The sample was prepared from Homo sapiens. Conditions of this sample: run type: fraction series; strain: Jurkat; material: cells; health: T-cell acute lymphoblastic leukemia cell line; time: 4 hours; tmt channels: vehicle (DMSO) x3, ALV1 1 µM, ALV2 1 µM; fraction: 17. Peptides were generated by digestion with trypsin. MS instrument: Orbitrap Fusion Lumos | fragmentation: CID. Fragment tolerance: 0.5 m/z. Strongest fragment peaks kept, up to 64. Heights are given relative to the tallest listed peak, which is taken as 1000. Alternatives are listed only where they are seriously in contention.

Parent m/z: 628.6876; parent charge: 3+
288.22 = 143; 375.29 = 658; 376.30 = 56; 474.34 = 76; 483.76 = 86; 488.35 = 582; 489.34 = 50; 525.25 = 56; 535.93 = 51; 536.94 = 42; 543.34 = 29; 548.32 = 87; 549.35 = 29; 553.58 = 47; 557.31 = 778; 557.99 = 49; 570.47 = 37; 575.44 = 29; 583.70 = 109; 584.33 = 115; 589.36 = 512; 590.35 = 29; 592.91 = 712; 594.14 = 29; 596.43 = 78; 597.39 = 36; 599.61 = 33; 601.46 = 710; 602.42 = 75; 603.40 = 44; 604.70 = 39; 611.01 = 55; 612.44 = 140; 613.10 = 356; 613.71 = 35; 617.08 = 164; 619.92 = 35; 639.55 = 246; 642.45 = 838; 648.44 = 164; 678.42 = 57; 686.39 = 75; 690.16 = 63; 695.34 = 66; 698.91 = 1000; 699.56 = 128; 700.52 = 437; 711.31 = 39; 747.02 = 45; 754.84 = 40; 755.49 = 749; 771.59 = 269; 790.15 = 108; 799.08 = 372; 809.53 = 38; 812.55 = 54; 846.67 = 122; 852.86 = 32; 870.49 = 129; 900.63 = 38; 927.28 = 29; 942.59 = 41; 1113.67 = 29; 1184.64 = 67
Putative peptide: [+229.1629]-LMDPPSNEAVLLSIR
Assignment confidence: near certain, 99%
PTMs: a TMT 6/10/11-plex tag on the N-terminus; Elemental formula: C80[13C]4H143N20[15N]O25S; Calculated mass: 1883.0389 Da; Mass error: +1.1 ppm; Intensity explained: 81%; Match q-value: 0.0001; Taxon: Homo sapiens; Measured neutral mass: 1883.041 Da; Residues the ladder does not order: L1-M2, P5-S6, I14-R15
Labelled peaks:
288.22 = 143 <y2>; 375.29 = 658 <y3>; 376.30 = 56 <y3 iso1>; 474.34 = 76 <b2>; 483.76 = 86 <b7-H2O 2+>; 488.35 = 582 <y4>; 489.34 = 50 <y4 iso1>; 525.25 = 56 <n/a>; 535.93 = 51 <n/a>; 536.94 = 42 <n/a>; 543.34 = 29 <n/a>; 548.32 = 87 <b8-H2O 2+>; 549.35 = 29 <n/a>; 553.58 = 47 <n/a>; 557.31 = 778 <b8 2+>; 557.99 = 49 <n/a>; 570.47 = 37 <n/a>; 575.44 = 29 <n/a>; 583.70 = 109 <b9-H2O 2+>; 584.33 = 115 <n/a>; 589.36 = 512 <b3>; 590.35 = 29 <b3 iso1>; 592.91 = 712 <b9 2+>; 594.14 = 29 <n/a>; 596.43 = 78 <n/a>; 597.39 = 36 <n/a>; 599.61 = 33 <n/a>; 601.46 = 710 <y5>; 602.42 = 75 <y5 iso1>; 603.40 = 44 <n/a>; 604.70 = 39 <n/a>; 611.01 = 55 <n/a>; 612.44 = 140 <n/a>; 613.10 = 356 <n/a>; 613.71 = 35 <n/a>; 617.08 = 164 <n/a>; 619.92 = 35 <n/a>; 639.55 = 246 <y12-H2O 2+>; 642.45 = 838 <b10 2+>; 648.44 = 164 <y12 2+>; 678.42 = 57 <n/a>; 686.39 = 75 <b4>; 690.16 = 63 <n/a>; 695.34 = 66 <n/a>; 698.91 = 1000 <b11 2+>; 699.56 = 128 <n/a>; 700.52 = 437 <y6>; 711.31 = 39 <n/a>; 747.02 = 45 <n/a>; 754.84 = 40 <n/a>; 755.49 = 749 <b12 2+>; 771.59 = 269 <y7 or y14 2+>; 790.15 = 108 <b13-H2O 2+>; 799.08 = 372 <b13 2+>; 809.53 = 38 <n/a>; 812.55 = 54 <n/a>; 846.67 = 122 <b14-H2O 2+>; 852.86 = 32 <n/a>; 870.49 = 129 <b6>; 900.63 = 38 <y8>; 927.28 = 29 <n/a>; 942.59 = 41 <n/a>; 1113.67 = 29 <b8>; 1184.64 = 67 <b9>